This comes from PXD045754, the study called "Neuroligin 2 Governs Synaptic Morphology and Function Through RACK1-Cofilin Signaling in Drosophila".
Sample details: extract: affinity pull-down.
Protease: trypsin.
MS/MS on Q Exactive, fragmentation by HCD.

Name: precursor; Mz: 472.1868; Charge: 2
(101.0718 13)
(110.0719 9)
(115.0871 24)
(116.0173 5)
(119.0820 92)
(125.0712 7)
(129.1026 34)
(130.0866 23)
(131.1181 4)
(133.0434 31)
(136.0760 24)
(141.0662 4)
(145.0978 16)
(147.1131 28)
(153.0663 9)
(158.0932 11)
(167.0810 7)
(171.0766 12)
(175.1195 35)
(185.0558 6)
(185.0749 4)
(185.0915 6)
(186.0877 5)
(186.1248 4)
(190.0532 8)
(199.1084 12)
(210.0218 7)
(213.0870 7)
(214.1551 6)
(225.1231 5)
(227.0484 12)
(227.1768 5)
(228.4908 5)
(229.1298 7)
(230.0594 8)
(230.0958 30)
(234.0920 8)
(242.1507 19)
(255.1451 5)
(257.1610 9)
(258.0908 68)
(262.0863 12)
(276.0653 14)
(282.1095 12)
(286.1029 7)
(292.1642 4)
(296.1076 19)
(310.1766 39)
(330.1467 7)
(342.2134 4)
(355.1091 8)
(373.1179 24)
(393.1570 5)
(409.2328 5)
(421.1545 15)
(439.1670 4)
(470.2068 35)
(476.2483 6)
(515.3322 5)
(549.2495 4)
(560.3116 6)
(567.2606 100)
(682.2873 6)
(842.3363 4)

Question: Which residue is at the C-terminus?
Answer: Lysine, K.

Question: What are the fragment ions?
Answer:
- 567.2606: y4
- 310.1766: y2
- 470.2068: y3
- 129.1026: y1-H2O
- 133.0434: imm C(cam)
- 147.1131: y1
- 373.1179: int. C(cam)DP
- 136.0760: imm Y
- 130.0866: y1-NH3
- 421.1545: int. PC(cam)Y
- 262.0863: b2
- 234.0920: a2
- 682.2873: y5
- 292.1642: y2-H2O
- 549.2495: y4-H2O

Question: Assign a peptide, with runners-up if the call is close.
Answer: {"TC(cam)DPC(cam)YK": "very high"}

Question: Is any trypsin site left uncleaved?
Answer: The peptide contains none.